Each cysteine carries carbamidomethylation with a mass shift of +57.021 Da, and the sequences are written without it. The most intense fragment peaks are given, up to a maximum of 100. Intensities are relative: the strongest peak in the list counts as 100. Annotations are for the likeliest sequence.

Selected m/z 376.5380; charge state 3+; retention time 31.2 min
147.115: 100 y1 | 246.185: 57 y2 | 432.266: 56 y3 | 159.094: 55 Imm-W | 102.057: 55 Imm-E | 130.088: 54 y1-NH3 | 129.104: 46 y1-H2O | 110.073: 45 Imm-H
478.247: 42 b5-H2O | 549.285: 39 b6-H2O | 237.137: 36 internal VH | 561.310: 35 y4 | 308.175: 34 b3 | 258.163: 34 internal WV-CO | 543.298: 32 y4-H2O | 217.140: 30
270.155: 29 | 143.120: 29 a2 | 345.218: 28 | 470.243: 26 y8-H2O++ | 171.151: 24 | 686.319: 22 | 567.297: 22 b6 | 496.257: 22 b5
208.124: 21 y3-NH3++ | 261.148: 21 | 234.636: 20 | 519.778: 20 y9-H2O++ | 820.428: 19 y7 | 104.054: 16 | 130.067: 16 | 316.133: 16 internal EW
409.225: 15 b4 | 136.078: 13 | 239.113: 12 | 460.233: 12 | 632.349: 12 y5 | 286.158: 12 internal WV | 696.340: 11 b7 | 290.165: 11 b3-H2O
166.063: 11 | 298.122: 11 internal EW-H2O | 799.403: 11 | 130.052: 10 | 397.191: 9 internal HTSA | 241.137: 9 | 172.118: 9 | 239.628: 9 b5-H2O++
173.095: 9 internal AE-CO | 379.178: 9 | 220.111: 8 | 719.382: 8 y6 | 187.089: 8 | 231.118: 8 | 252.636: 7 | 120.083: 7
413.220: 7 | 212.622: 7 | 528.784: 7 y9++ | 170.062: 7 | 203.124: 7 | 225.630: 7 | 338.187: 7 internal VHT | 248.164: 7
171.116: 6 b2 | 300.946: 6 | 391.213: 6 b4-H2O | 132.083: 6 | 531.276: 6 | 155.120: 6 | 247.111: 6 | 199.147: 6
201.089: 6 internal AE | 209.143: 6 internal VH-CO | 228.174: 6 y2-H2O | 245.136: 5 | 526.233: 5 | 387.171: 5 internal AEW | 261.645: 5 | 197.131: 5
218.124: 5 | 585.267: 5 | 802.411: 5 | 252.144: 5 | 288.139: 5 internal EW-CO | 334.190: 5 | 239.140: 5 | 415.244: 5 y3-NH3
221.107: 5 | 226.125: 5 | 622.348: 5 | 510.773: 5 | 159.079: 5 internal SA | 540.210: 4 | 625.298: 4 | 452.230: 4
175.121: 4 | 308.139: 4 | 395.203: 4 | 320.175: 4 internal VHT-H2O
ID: AVHTSAEWVK
Conf.: confident
Chemical formula: C51H78N14O15; Monoisotopic mass: 1126.5771 Da; Bonds covered: 9 of 9; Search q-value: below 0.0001; Stretches of unproven order: none

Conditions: Sample conditions: material: bacterial cells; medium: meat simulation medium; time: exponential growth phase. The digestion used trypsin. Setup: Q Exactive HF-X, HCD.